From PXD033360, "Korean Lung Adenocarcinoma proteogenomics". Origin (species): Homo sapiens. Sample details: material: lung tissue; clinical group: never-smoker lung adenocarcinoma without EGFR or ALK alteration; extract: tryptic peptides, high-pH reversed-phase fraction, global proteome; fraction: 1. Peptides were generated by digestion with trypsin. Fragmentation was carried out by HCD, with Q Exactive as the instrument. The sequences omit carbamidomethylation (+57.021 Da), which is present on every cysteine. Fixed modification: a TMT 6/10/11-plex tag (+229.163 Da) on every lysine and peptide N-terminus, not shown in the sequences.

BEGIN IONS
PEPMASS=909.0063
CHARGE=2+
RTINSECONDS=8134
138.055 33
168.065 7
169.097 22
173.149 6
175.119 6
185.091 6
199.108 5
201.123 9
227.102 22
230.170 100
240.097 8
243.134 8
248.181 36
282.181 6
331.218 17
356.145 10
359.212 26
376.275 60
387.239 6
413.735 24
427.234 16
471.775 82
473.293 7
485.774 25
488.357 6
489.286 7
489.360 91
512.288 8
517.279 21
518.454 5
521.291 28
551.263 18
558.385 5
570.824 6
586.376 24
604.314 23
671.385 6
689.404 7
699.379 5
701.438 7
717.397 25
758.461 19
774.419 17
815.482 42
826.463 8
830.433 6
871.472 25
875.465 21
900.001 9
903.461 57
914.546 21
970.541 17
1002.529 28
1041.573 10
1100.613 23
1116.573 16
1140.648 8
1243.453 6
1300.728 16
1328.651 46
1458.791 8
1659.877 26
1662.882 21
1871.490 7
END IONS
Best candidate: EGTSLGEVGGPDLK
Probability: 0.99
Close rivals: none in contention
Modifications: only the fixed ones
Formula: C73[13C]8H135N17[15N]2O27
Theoretical neutral mass: 1815.9984 Da
Backbone bonds with an ion: 11 of 13
Source protein: Nidogen-2 (NID2, Q14112)
Taxon: Homo sapiens
Neutral mass: 1815.998 Da
Order taken from the database: G2-T3, P11-D12
Labelled peaks:
| m/z | ion |
|---|---|
| 376.275 | y1 +K |
| 489.360 | y2 +L |
| 701.438 | y4 +PD |
| 758.461 | y5 +G |
| 815.482 | y6 +G |
| 914.546 | y7 +V |
| 1100.613 | y9 +GE |
| 1300.728 | y11 +SL |
| 1458.791 | y13 +GT |
| 359.212 | b1 +E |
| 517.279 | b3 +GT |
| 604.314 | b4 +S |
| 717.397 | b5 +L |
| 774.419 | b6 +G |
| 903.461 | b7 +E |
| 1002.529 | b8 +V |
| 1116.573 | b10 +GG |
| 1328.651 | b12 +PD |
| 586.376 | y3-H2O |
| 331.218 | a1 |
| 489.286 | a3 |
| 689.404 | a5 |
| 875.465 | a7 |
| 900.001 | precursor-H2O++ |
| 201.123 | SL internal |
| 230.170 | cleaved tag |